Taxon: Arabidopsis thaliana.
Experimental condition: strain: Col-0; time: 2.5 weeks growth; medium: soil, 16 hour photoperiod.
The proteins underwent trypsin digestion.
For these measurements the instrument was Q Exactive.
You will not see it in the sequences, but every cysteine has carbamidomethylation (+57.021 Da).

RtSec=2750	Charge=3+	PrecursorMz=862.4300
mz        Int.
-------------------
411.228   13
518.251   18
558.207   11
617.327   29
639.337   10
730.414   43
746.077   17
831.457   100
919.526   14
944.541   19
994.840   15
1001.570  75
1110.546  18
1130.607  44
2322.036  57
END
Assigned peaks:
m/z 518.251: y4
m/z 617.327: y5
m/z 730.414: y6
m/z 831.457: y7
m/z 944.541: y8
m/z 1001.570: y9
m/z 1130.607: y10
Proposed peptides: {"YLSSNYPALESTEEGLTLVDDLR": "90%"}
Modifications: none; Formula: C113H177N27O42; Cleavages seen: 7 of 22; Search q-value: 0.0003; Precursor neutral mass: 2584.268 Da